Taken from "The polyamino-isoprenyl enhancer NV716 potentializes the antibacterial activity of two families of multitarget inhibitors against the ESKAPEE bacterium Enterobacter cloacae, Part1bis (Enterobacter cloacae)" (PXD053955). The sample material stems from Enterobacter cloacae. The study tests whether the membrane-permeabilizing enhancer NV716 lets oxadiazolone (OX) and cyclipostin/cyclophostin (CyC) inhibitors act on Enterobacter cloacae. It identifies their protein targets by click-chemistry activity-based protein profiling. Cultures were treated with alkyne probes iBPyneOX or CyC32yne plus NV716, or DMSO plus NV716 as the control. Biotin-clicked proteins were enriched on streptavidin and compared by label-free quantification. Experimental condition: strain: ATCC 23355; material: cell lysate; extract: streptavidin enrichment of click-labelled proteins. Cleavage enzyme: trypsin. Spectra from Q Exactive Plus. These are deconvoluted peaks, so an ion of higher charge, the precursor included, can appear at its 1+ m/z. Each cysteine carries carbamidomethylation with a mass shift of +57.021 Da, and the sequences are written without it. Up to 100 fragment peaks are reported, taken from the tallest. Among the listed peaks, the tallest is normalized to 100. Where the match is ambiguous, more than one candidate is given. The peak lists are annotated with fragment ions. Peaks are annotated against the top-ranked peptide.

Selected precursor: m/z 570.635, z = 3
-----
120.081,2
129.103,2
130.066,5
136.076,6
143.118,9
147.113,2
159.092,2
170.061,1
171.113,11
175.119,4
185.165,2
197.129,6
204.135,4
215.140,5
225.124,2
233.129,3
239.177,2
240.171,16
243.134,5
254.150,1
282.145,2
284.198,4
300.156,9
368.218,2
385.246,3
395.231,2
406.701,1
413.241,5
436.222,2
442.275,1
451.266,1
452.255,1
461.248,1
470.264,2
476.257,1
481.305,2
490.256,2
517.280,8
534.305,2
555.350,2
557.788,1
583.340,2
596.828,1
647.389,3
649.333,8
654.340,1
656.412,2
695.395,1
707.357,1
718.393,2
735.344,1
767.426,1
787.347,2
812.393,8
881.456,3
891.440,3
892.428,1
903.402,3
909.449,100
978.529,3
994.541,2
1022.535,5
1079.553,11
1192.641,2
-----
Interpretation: unassigned
Measured neutral mass: 1708.883 Da